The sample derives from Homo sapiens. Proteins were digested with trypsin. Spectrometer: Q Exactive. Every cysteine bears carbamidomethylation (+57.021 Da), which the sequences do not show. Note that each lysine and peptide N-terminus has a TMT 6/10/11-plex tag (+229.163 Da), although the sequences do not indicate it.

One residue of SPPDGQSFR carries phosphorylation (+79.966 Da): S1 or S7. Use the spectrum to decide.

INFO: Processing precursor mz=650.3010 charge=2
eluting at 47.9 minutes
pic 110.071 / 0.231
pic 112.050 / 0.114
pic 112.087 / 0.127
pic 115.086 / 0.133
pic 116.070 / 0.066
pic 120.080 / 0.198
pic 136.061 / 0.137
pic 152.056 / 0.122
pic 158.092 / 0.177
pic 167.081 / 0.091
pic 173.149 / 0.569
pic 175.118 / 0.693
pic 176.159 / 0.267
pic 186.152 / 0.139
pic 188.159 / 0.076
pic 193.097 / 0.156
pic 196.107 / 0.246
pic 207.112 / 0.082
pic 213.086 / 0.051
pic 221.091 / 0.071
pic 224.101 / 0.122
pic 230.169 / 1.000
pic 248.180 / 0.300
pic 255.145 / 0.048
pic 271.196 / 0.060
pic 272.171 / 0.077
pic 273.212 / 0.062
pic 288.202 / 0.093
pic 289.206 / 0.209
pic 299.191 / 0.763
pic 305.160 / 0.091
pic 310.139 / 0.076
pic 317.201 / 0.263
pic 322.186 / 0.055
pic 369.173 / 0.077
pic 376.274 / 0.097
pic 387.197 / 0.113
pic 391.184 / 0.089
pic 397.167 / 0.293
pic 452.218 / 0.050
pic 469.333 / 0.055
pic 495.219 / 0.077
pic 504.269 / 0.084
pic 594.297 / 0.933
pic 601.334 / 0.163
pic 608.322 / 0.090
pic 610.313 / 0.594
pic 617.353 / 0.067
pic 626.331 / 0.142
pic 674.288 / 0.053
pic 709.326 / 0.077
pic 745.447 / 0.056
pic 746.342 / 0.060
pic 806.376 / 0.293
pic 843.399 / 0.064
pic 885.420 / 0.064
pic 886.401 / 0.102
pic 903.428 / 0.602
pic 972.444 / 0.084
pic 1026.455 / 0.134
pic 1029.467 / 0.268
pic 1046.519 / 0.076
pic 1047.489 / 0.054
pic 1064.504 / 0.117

The site turns out to be S1: S[+79.9663]PPDGQSFR. Ion evidence (b(1) at 397.167, y(5) at 594.297 and y(8) at 903.428) fits S1, not S7.

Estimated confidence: confident
Assignments: 112.087 immonium R-NH3, 120.080 immonium F, 158.092 y(1)-NH3, 175.118 y(1), 230.169 tag ion, 305.160 y(2)-NH3, 310.139 internal PPD, 322.186 y(2), 369.173 a(1), 397.167 b(1), 452.218 y(8)++, 495.219 internal PPDGQ, 594.297 y(5), 608.322 b(4)-H3PO4, 709.326 y(6), 806.376 y(7), 885.420 y(8)-H2O, 886.401 y(8)-NH3, 903.428 y(8)